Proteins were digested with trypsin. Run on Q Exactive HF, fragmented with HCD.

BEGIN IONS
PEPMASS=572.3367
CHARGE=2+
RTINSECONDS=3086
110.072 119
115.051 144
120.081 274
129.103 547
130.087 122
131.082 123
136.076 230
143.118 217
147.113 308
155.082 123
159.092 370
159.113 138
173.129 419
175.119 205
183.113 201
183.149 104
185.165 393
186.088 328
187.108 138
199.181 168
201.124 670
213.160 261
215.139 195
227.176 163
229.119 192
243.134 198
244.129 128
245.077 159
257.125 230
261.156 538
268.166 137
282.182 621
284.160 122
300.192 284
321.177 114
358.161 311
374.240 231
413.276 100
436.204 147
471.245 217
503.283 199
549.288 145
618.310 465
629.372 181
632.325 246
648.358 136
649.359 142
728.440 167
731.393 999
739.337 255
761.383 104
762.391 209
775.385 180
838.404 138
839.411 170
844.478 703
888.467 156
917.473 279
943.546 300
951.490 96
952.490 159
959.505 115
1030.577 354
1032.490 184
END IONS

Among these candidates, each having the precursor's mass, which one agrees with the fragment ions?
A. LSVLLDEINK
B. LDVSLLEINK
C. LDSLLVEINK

A, peptide LSVLLDEINK. Matches among the b and y ions: 12 for A, 6 for B and 6 for C.

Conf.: confident, 99%
Fragment ions: 129.103 y1-H2O, 130.087 y1-NH3, 147.113 y1, 159.113 int SV-CO, 173.129 a2, 183.113 b2-H2O, 185.165 int VL-CO, 187.108 int SV, 199.181 int LL-CO, 201.124 b2, 213.160 int VL, 215.139 int EI-CO, 227.176 int LL, 229.119 int LD, 243.134 int EI, 244.129 y2-NH3, 245.077 int DE, 261.156 y2, 282.182 b3-H2O, 300.192 b3, 358.161 int LDE, 374.240 y3, 413.276 b4, 471.245 int LLDE, 503.283 y4, 618.310 y5, 731.393 y6, 844.478 y7, 943.546 y8, 1030.577 y9